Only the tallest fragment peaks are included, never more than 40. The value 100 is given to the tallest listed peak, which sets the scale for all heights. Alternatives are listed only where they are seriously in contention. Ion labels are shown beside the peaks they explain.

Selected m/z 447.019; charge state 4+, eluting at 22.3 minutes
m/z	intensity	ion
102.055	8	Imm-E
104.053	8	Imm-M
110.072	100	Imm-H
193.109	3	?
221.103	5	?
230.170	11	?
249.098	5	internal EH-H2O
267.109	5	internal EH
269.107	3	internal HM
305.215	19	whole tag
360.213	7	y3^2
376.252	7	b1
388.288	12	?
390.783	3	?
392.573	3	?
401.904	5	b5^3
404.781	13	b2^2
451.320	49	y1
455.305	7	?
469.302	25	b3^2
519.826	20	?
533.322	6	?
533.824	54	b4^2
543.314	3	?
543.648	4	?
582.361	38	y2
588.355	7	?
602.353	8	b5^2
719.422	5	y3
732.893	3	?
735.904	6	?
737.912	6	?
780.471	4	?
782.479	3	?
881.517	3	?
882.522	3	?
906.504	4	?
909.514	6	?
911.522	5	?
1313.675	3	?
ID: (+304.21)-AK(+304.21)EEHMK(+304.21), firm
Mods: a TMTpro tag on the N-terminus, a TMTpro tag on K2 and a TMTpro tag on K7
Formula: C60[13C]21H136N14[15N]6O21S
Matched intensity: 73%
Bond coverage: 6 of 6
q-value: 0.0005
Neutral mass: 1784.047 Da

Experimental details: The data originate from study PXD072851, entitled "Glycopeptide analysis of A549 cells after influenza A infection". Sample conditions: organism: Homo sapiens; influenza A virus; strain: A549; material: cells; fraction: F14. Protease for the digest: trypsin. The technique used to fragment the peptides was HCD.